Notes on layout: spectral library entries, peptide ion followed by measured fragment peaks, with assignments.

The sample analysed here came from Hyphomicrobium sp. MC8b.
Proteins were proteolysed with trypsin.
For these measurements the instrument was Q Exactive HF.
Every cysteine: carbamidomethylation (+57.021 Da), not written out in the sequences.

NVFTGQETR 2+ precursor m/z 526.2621
  948.468,187
  947.448,394
  838.404,4577 (y7)
  838.224,178
  821.378,209 (y7-17)
  820.394,360 (y7-18)
  794.383,186
  701.316,123
  691.337,2629 (y6)
  673.322,126 (y6-18)
  647.307,169 (b6)
  590.290,1763 (y5)
  556.239,124
  533.264,159 (y4)
  405.207,208 (y3)
  370.174,138
  361.185,471 (b3)
  287.132,153 (y5-17^2+)
  276.166,1531 (y2)
  259.141,161 (y2-17)
  258.108,123 (internal-QE)
  249.122,471 (internal-FT)
  221.129,205 (internal-FT-28)
  219.148,146
  214.118,1640 (b2)
  186.123,9999 (a2)
  186.088,370 (internal-GQ)
  176.107,453
  175.119,1200 (y1)
  169.097,1958
  159.077,122 (internal-TG)
  158.092,395 (y1-17)
  141.102,1824
  129.102,210
  127.087,1254
  120.081,2190 (imm F)
  101.071,215 (imm Q)
  88.040,908
  87.056,216 (a1)
  86.097,317
Confidence: confident

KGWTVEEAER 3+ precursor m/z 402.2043
  633.281,2910 (y5)
  615.274,1889 (y5-18)
  587.369,980
  572.317,926 (b5)
  504.242,3730 (y4)
  503.255,1357
  486.231,1083 (y4-18)
  474.289,1608
  473.254,2044 (b4)
  455.239,4167 (b4-18)
  432.221,931
  412.227,949
  375.197,3657 (y3)
  329.193,1262
  326.182,1345
  317.193,1059
  304.162,1826 (y2)
  287.133,787 (y2-17)
  286.150,782 (y2-18)
  269.123,827
  241.081,984
  201.086,900 (internal-EA)
  198.087,492
  175.119,9999 (y1)
  173.128,1376
  173.092,906 (internal-EA-28)
  170.092,1053
  159.091,2226 (imm W)
  158.092,2292 (y1-17)
  130.065,5024
  130.050,501
  129.102,2922
  120.081,4682
  116.071,1334
  115.087,964
  112.087,982 (imm R-17)
  102.055,4992 (imm E)
  86.097,4563
  84.081,5414 (imm K-17)
  84.045,4553 (imm E-18)
Confidence: confident

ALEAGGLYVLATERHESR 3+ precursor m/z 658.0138
  1527.712,413
  1398.714,360
  1180.595,931 (y10-17)
  1099.549,472
  1098.564,409 (y9)
  1093.719,315
  1081.535,1605 (y9-17)
  1039.521,411
  968.457,1730 (y8-17)
  925.439,496
  897.404,490
  894.453,4907 (y16^2+)
  885.455,1722 (y16-18^2+)
  829.933,4243 (y15^2+)
  821.428,420 (y15-17^2+)
  794.414,2998 (y14^2+)
  765.906,896 (y13^2+)
  680.848,1772 (y11^2+)
  667.320,308 (y5-17)
  599.320,554 (y10^2+)
  549.785,449 (y9^2+)
  528.257,503 (y4)
  417.211,299
  410.203,337
  391.195,453 (y3)
  382.212,341
  342.680,344 (y5^2+)
  314.172,1098 (b3)
  297.120,515
  271.176,552
  269.123,411
  262.151,4675 (y2)
  235.143,406
  228.133,391 (internal-GGL)
  213.059,914
  185.128,4870 (b2)
  183.077,422
  175.119,1748 (y1)
  157.133,9999 (a2)
  136.076,923 (imm Y)
Confidence: confident

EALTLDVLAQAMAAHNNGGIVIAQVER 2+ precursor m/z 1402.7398
  2063.072,3836 (y20)
  2045.075,4429 (y20-18)
  1949.992,7208 (y19)
  1879.930,3869
  1878.966,4445 (y18)
  1861.930,2265 (y18-17)
  1752.885,1592
  1750.904,7973 (y17)
  1679.876,6733 (y16)
  1548.823,7503 (y15)
  1507.738,1644
  1477.784,7329 (y14)
  1406.750,9999 (y13)
  1394.223,3047 (precursor-17^2+)
  1389.717,1240 (y13-17)
  1269.690,5942 (y12)
  1155.647,2834 (y11)
  1125.612,1581 (b11)
  1107.603,1252 (b11-18)
  1041.598,3211 (y10)
  975.495,1709 (y19^2+)
  956.494,2548
  927.540,1259
  926.520,1292 (b9)
  837.469,1614 (b8-18)
  814.474,2897 (y7)
  742.396,2644 (b7)
  724.387,3776 (b7-18)
  715.414,2597 (y6)
  643.329,1797 (b6)
  625.319,2810 (b6-18)
  611.296,1831
  602.325,4369 (y5)
  531.284,1633 (y4)
  510.290,1447 (b5-18)
  397.208,3309 (b4-18)
  384.186,1494
  379.197,1406
  330.165,1679 (internal-TLD)
  201.086,1429 (b2)
Confidence: confident

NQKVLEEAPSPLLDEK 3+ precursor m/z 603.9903
  1088.561,1795
  978.457,2868
  898.489,4687 (y8)
  846.481,3176
  804.393,1476
  801.431,2829 (y7)
  714.402,8222 (y6)
  696.858,1265
  691.313,3176
  674.382,2016
  670.375,1450
  661.360,3332
  617.345,1241 (y5)
  545.340,1882
  519.266,3559
  504.267,3217 (y4)
  439.254,3547 (internal-PLLD)
  416.297,1395
  395.226,1546 (internal-PSPL)
  391.182,2413 (y3)
  357.704,1556 (y6^2+)
  276.155,3269 (y2)
  258.145,2610 (y2-18)
  243.134,1520
  243.108,1977 (b2)
  228.134,1742
  215.139,1266
  212.102,1704
  211.144,2949
  211.108,1490
  185.092,3466
  183.149,2524
  183.112,2176
  175.119,4060
  173.092,1432
  171.112,1257
  167.081,1899
  157.097,4209
  147.112,2444 (y1)
  129.102,9999 (y1-18)
Confidence: confident